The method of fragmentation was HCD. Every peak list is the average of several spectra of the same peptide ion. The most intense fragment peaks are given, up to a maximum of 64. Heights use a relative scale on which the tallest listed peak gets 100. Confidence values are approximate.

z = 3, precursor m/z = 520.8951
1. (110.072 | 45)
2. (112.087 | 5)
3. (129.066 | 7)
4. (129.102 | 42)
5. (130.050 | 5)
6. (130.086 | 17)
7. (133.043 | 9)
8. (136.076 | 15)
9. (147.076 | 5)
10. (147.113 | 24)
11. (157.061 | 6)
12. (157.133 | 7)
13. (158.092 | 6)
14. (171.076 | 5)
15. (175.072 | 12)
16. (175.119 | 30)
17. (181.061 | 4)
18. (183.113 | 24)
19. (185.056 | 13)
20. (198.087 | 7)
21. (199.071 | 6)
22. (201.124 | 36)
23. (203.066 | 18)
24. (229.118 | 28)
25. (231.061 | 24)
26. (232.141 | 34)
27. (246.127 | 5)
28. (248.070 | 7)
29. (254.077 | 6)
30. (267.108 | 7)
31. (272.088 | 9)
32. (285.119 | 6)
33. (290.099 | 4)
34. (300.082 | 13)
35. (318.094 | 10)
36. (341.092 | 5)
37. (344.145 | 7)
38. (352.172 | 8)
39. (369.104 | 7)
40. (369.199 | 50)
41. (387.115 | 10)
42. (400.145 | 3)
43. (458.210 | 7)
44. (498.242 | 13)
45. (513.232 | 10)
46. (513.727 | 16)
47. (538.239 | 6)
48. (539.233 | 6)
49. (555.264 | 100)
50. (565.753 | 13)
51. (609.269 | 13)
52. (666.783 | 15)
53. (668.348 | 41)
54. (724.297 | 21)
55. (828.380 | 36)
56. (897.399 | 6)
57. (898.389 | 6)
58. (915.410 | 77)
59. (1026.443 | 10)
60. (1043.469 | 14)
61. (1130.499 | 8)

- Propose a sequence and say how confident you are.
  IDDSSQSC[Carbamidomethyl]IGEHGR
Confidence in the match: 0.99

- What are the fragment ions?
  - 555.264: y5
- 915.410: y8
- 369.199: y3
- 110.072: Imm-H
- 668.348: y6
- 201.124: a2
- 828.380: y7
- 232.141: y2
- 175.119: y1
- 229.118: b2
- 231.061: int. DD
- 724.297: y13^2+
- 203.066: int. DS
- 513.727: y9-NH3^2+
- 666.783: y12^2+
- 1043.469: y9
- 300.082: int. DDS-H2O
- 609.269: y11^2+
- 185.056: int. DS-H2O
- 498.242: y4
- 565.753: y10^2+
- 175.072: int. SS
- 318.094: int. DDS
- 513.232: y9-H2O^2+
- 1026.443: y9-NH3
- 133.043: Imm-C(cam)
- 272.088: int. DSS-H2O
- 1130.499: y10
- 352.172: y3-NH3
- 267.108: int. EH
- 344.145: b3
- 458.210: y8^2+
- 248.070: int. SC[Carbamidomethyl]
- 538.239: y5-NH3
- 157.061: int. SS-H2O
- 158.092: y1-NH3
- 898.389: y8-NH3
- 897.399: y8-H2O
- 112.087: Imm-R-NH3
- 147.076: int. SS-CO
- 290.099: int. DSS

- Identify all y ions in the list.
  y1, y2, y3, y4, y5, y6, y7, y8, y9, y10, y11, y12 and y13.